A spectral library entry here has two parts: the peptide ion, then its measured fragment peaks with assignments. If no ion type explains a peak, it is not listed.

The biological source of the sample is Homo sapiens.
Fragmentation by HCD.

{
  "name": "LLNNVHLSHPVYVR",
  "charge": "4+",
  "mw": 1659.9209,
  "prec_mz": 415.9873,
  "m_z": [110.07, 136.08, 158.09, 169.13, 175.12, 197.13, 199.18, 223.16, 228.13, 229.09, 237.14, 251.15, 317.19, 437.25, 536.32, 554.31, 633.37, 770.43, 857.46, 970.55],
  "intensity": [1000, 252, 88, 272, 420, 187, 252, 139, 114, 128, 120, 226, 124, 406, 290, 108, 610, 120, 286, 139],
  "ann": ["imm(H)", "imm(Y)", "y1-NH3", "internal PV-CO", "y1", "internal PV", "a2", "internal HL-CO", "internal LN", "internal NN", "internal VH", "internal HL", "y5^2+", "y3", "y4", "y9^2+", "y5", "y6", "y7", "y8"]
}
Estimated confidence: 99%

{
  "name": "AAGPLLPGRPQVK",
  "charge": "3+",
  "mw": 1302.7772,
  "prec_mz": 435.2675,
  "m_z": [115.09, 127.09, 129.10, 143.08, 147.11, 155.08, 183.15, 200.10, 211.14, 268.17, 324.23, 381.25, 391.24, 447.78, 471.30, 552.85, 581.36, 635.37, 781.47, 894.55],
  "intensity": [445, 182, 83, 384, 60, 244, 136, 90, 180, 415, 66, 125, 109, 50, 40, 47, 114, 63, 1000, 77],
  "ann": ["a2", "internal GP-CO", "y1-H2O", "b2", "y1", "internal GP", "internal PL-CO", "b3", "internal PL", "internal GPL", "internal PLL", "internal GPLL", "y7^2+", "y8^2+", "y4", "y10^2+", "y11^2+", "internal PGRPQV", "y7", "y8"]
}
Estimated confidence: 99%

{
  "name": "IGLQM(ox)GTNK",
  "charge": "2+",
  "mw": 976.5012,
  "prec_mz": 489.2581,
  "m_z": [129.10, 130.09, 143.12, 147.11, 171.11, 242.15, 244.13, 261.16, 284.20, 299.17, 338.66, 362.20, 404.20, 419.22, 502.26, 566.26, 630.32, 676.31, 677.29, 694.32, 743.40, 800.43, 807.40, 846.41, 847.40, 864.42],
  "intensity": [574, 204, 381, 277, 411, 117, 90, 237, 74, 122, 119, 120, 84, 367, 289, 488, 264, 116, 289, 329, 205, 1000, 169, 75, 87, 946],
  "ann": ["y1-H2O", "y1-NH3", "a2", "y1", "b2", "internal LQ", "y2-NH3", "y2", "b3", "internal GLQ", "y6-H2O^2+", "y3", "y7^2+", "y4", "y5-CH4SO", "y5", "y6-CH4SO", "y6-H2O", "y6-NH3", "y6", "y7-CH4SO", "y8-CH4SO", "y7", "y8-H2O", "y8-NH3", "y8"]
}
Estimated confidence: 99%

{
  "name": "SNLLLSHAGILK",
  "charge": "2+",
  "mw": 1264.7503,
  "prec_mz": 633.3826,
  "m_z": [129.10, 130.09, 147.11, 185.06, 199.18, 202.08, 227.18, 242.19, 260.20, 287.17, 297.16, 315.17, 400.25, 411.22, 428.25, 430.30, 476.30, 501.34, 532.84, 551.33, 638.40, 725.43, 820.50, 838.51, 893.48, 933.59, 951.60, 1006.57, 1064.69, 1119.65],
  "intensity": [93, 81, 116, 85, 76, 1000, 73, 26, 112, 111, 28, 765, 54, 33, 141, 130, 31, 158, 107, 65, 188, 625, 25, 742, 93, 31, 492, 126, 91, 57],
  "ann": ["y1-H2O", "y1-NH3", "y1", "b2-NH3", "internal LL-CO", "b2", "internal LL", "y2-H2O", "y2", "a3", "b3-H2O", "b3", "a4", "b4-NH3", "b4", "y4", "y9^2+", "y5", "y10^2+", "b11-H2O^2+", "y6", "y7", "y8-H2O", "y8", "b9", "y9-H2O", "y9", "b10", "y10", "b11"]
}
Estimated confidence: 99%

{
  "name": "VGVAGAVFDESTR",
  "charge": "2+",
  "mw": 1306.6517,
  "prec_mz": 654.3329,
  "m_z": [120.08, 129.10, 143.12, 157.10, 171.11, 175.12, 200.10, 228.13, 256.17, 285.15, 299.17, 363.20, 427.27, 455.26, 492.24, 607.27, 754.34, 853.40, 924.44, 981.46, 1052.50],
  "intensity": [156, 224, 123, 265, 91, 348, 126, 257, 373, 109, 111, 133, 159, 227, 573, 287, 965, 551, 220, 1000, 600],
  "ann": ["imm(F)", "a2", "internal VA-CO", "b2", "internal VA", "y1", "internal AGA", "internal GVA", "b3", "internal GVAG", "internal VAGA", "y3", "a6", "b6", "y4", "y5", "y6", "y7", "y8", "y9", "y10"]
}
Estimated confidence: 99%